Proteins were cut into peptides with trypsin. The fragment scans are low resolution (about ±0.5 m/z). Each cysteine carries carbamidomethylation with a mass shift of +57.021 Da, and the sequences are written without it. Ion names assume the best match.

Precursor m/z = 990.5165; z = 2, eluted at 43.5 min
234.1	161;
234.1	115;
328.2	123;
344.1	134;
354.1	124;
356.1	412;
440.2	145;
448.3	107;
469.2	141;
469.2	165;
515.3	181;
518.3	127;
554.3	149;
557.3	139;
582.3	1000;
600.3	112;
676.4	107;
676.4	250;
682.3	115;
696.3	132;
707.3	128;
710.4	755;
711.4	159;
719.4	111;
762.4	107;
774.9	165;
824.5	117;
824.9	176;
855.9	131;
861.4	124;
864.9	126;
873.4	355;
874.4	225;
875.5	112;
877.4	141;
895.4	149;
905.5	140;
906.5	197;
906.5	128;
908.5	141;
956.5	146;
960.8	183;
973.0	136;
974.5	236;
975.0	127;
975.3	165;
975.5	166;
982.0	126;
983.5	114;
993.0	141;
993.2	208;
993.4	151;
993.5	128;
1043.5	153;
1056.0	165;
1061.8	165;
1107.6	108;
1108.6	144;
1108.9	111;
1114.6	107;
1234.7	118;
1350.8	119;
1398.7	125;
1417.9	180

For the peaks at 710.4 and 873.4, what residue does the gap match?
Between the peaks lies a gap of 163.0, matching tyrosine (Y), for which the residue mass is 163.1.

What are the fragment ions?
582.3 -> b5 | 710.4 -> b6 | 356.1 -> b3 | 873.4 -> b7 | 676.4 -> y6 | 974.5 -> b8 | 874.4 -> b7 iso1 | 469.2 -> b4 | 234.1 -> y2 | 711.4 -> b6 iso1 | 554.3 -> a5 or y11^2+ | 956.5 -> b8-H2O | 877.4 -> y16^2+ | 905.5 -> y9 | 1398.7 -> y13 | 328.2 -> a3 | 682.3 -> a6 | 1107.6 -> y11 | 448.3 -> y4 | 1114.6 -> b10-H2O

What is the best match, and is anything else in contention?
PEELLQYTTGTADITLSK (99%)

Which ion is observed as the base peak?
The ion b5 accounts for m/z 582.3: the first 5 residues (PEELL), charge 1+.